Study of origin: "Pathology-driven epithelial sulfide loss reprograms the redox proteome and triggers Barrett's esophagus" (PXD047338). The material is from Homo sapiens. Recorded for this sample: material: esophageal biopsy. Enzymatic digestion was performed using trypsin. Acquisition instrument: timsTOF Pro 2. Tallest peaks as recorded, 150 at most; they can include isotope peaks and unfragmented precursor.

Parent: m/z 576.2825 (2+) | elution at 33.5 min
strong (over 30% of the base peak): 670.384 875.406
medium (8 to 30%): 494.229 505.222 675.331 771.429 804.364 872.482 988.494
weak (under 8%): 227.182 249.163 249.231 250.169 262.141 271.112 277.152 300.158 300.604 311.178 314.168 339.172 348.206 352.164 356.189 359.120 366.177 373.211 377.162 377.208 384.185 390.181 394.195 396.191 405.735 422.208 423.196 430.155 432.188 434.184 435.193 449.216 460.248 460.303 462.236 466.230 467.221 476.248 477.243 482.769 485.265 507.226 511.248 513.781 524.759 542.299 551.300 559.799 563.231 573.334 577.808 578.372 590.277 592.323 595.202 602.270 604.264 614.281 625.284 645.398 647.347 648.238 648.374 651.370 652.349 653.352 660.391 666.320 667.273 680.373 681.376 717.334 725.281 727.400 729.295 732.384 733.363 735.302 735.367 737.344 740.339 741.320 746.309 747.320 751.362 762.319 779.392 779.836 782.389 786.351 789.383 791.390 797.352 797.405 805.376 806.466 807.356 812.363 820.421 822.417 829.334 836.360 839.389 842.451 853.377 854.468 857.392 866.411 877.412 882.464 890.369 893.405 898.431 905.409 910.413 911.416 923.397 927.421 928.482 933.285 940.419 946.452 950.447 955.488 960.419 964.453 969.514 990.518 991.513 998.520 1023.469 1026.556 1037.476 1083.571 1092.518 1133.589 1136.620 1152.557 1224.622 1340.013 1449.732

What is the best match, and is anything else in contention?
YLAEVAAGDDK (confidence 0.99)

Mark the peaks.
a2 at 249.163 | y2 at 262.141 | b2 at 277.152 | LAE internal at 314.168 | AGDD internal at 359.120 | y3 at 377.162 | y4 at 434.184 | b4 at 477.243 | y5 at 505.222 | b6 at 647.347 | y7 at 675.331 | y8-H2O at 786.351 | y8 at 804.364 | y9-H2O at 857.392 | y9 at 875.406 | y10 at 988.494

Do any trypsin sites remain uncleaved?
The peptide contains none.

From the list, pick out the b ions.
b2, b4 and b6.

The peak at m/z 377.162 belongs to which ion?
You are looking at y3 at m/z 377.162, which corresponds to the last 3 residues (DDK), charge 1+.

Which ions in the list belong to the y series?
y2, y3, y4, y5, y7, y8, y9 and y10.